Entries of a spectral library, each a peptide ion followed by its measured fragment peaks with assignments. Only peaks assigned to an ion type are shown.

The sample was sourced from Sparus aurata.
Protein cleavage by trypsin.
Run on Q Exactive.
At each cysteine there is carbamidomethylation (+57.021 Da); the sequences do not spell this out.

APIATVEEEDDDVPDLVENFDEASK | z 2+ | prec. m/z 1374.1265
(201.085, 5) (int(EA))
(211.142, 11) (int(PI))
(213.085, 8) (int(PD))
(234.143, 10) (y2+)
(282.179, 29) (b3+)
(305.180, 9) (y3+)
(325.222, 7) (a4+)
(326.169, 8) (int(PDL))
(353.215, 21) (b4+)
(383.227, 6) (int(PIAT))
(434.222, 10) (y4+)
(436.252, 23) (b5-H2O+)
(454.264, 14) (b5+)
(525.337, 6) (a6+)
(535.321, 16) (b6-H2O+)
(549.248, 9) (y5+)
(553.332, 12) (b6+)
(668.323, 5) (int(PDLVEN))
(682.373, 12) (b7+)
(696.318, 9) (y6+)
(793.401, 5) (b8-H2O+)
(810.356, 19) (y7+)
(939.397, 31) (y8+)
(1038.468, 19) (y9+)
(1151.545, 16) (y10+)
(1170.504, 5) (b11+)
(1285.527, 22) (b12+)
(1345.619, 11) (y12-H2O+)
(1346.599, 5) (y12-NH3+)
(1363.629, 100) (y12+)
(1366.602, 7) (b13-H2O+)
(1384.601, 9) (b13+)
(1385.609, 10) (b13+ iso1)
(1462.696, 15) (y13+)
(1577.725, 11) (y14+)
(1692.746, 9) (y15+)
(1807.775, 13) (y16+)
(1936.820, 8) (y17+)
(2065.867, 6) (y18+)
(2194.910, 16) (y19+)
Certainty: 99%